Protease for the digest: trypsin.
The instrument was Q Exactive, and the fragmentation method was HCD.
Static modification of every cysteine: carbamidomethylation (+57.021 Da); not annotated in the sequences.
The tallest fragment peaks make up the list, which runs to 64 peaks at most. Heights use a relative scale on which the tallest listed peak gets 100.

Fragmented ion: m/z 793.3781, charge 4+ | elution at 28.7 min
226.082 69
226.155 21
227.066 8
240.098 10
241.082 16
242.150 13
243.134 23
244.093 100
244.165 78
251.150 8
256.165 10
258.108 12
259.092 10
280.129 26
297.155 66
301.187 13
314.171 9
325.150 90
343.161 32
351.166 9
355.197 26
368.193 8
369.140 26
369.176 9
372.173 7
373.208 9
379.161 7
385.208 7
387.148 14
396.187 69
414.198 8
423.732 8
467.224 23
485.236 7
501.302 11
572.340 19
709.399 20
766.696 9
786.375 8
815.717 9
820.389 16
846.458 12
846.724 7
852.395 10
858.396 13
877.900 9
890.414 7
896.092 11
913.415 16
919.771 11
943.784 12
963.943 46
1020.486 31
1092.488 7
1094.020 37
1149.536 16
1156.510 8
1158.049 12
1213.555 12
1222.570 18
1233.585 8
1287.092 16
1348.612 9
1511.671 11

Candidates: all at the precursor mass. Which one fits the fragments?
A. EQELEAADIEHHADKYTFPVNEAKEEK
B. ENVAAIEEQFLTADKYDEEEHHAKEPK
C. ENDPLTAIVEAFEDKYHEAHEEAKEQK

Option B: ENVAAIEEQFLTADKYDEEEHHAKEPK.

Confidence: 0.99
Peak annotations:
* 226.082 = b2-H2O
* 226.155 = y2-H2O
* 227.066 = b2-NH3
* 240.098 = int EQ-H2O
* 241.082 = int EE-H2O
* 242.150 = y4-H2O++
* 243.134 = int IE
* 244.093 = b2
* 244.165 = y2
* 256.165 = int AAI
* 258.108 = int EQ
* 259.092 = int EE
* 314.171 = int AIE
* 325.150 = b3-H2O
* 343.161 = b3
* 355.197 = y3-H2O
* 369.140 = int EEQ-H2O
* 372.173 = int IEE
* 373.208 = y3
* 385.208 = int AAIE
* 387.148 = int EEQ
* 396.187 = b4-H2O
* 414.198 = b4
* 423.732 = y7++
* 467.224 = b5-H2O
* 485.236 = b5
* 501.302 = y4
* 572.340 = y5
* 709.399 = y6
* 820.389 = y13++
* 846.458 = y7
* 858.396 = y21+++
* 877.900 = y14++
* 896.092 = y22+++
* 913.415 = y15++
* 919.771 = y23+++
* 963.943 = y16++
* 1020.486 = y17++
* 1094.020 = y18++
* 1149.536 = y19-NH3++
* 1158.049 = y19++
* 1213.555 = y20-H2O++
* 1222.570 = y20++
* 1233.585 = y10
* 1287.092 = y21++
* 1348.612 = y11
* 1511.671 = y12